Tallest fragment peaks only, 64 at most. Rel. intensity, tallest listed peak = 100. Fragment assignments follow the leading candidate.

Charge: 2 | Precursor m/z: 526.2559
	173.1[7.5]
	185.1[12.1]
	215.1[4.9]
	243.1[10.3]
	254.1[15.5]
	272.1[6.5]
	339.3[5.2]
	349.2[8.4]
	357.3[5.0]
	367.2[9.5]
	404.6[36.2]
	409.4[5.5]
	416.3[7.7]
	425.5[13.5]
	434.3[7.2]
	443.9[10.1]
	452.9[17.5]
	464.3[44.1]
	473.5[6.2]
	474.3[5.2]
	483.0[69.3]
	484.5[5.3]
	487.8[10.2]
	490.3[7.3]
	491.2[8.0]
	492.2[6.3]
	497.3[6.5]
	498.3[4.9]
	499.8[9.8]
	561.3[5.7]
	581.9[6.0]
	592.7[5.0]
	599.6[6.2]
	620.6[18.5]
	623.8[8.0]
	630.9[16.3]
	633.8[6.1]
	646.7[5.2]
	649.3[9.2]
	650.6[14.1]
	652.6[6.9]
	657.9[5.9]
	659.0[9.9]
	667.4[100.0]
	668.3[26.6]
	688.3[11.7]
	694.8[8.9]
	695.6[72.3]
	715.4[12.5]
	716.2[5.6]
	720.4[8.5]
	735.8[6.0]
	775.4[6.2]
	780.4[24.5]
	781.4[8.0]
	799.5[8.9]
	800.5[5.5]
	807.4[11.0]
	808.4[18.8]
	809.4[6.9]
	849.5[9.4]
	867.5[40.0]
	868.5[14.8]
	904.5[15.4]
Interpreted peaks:
y5: 667.4
y6 +L: 780.4
y7 +S: 867.5
y7^2+: 434.3
y8^2+ +P: 483.0
b2 +SP: 185.1
b3 +S: 272.1
b6 +LFR: 688.3
b7 +S: 775.4
b8 +E: 904.5
b8^2+: 452.9
y5-H2O: 649.3
y7-H2O: 849.5
b3-H2O: 254.1
b4-H2O: 367.2
a4: 357.3
y5 iso1: 668.3
y6 iso1: 781.4
y7 iso1: 868.5
First choice: SPSLFRSEE
Certainty: near certain
Modifications: none; Theoretical neutral mass: 1050.4982 Da; Intensity explained: 45%; Bonds covered: 7 of 8; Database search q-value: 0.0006

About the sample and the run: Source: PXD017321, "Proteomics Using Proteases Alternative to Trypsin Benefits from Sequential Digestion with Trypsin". Source species: Schizosaccharomyces pombe OY26. Sample details: strain: oy26; material: whole cell lysate; extract: in-gel digest with GluC. Proteins were subjected to digestion with Glu-C. Acquisition: CID on LTQ Orbitrap Elite. Expect fragment mass errors of up to 0.5 m/z.